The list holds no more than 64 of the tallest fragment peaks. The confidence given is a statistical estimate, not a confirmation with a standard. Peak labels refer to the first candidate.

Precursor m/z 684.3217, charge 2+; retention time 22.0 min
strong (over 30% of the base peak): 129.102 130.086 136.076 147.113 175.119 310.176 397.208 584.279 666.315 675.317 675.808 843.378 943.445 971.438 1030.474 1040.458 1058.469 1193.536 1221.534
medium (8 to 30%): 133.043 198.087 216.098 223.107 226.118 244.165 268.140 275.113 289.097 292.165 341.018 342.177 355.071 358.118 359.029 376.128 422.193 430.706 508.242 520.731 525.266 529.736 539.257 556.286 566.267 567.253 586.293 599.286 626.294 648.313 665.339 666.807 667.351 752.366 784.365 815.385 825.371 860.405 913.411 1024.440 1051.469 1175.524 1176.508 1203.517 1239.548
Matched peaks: [(147.113, "y1 +K"), (310.176, "y2 +Y"), (397.208, "y3 +S"), (525.266, "y4 +Q"), (784.365, "y6 +VC[Carbamidomethyl]"), (913.411, "y7 +E"), (599.286, "y9²⁺ +RQ"), (584.279, "b4"), (342.177, "b5²⁺ +V"), (843.378, "b6 +C[Carbamidomethyl]"), (422.193, "b6²⁺"), (971.438, "b7 +Q"), (1058.469, "b8 +S"), (529.736, "b8²⁺"), (1221.534, "b9 +Y"), (129.102, "y1-H2O"), (130.086, "y1-NH3"), (292.165, "y2-H2O"), (508.242, "y4-NH3"), (1024.440, "y8-NH3"), (566.267, "b4-H2O"), (567.253, "b4-NH3"), (665.339, "b5-H2O"), (666.315, "b5-NH3"), (825.371, "b6-H2O"), (1040.458, "b8-H2O"), (520.731, "b8-H2O²⁺"), (1203.517, "b9-H2O"), (556.286, "a4"), (815.385, "a6"), (943.445, "a7"), (1030.474, "a8"), (1193.536, "a9"), (675.317, "parent-H2O²⁺"), (675.808, "parent-NH3²⁺"), (198.087, "QS-H2O internal"), (216.098, "QS internal"), (289.097, "C[Carbamidomethyl]Q internal"), (358.118, "C[Carbamidomethyl]QS-H2O internal"), (376.128, "C[Carbamidomethyl]QS internal"), (133.043, "imm C(cam)"), (136.076, "imm Y")]
Interpretation: [Acetyl]-QRQEVC[Carbamidomethyl]QSYK [confident, 99%]
Formula: C56H90N18O20S; Calculated monoisotopic mass: 1366.6299 Da; Precursor mass error: -0.8 ppm; Intensity explained: 81%; From protein: Annexin A6 (ANXA6, P08133)

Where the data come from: Source organism: Homo sapiens. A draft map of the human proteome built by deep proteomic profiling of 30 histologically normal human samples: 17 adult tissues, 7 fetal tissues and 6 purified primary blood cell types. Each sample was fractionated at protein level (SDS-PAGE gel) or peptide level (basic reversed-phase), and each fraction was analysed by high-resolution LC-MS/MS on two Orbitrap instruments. Conditions of this sample: clinical group: histologically normal; time: adult; material: testis; extract: SDS-PAGE gel protein fractionation; method: gel fractionation, LTQ Orbitrap Elite; fraction: 10. Digestion protease: trypsin. Fragmentation: HCD.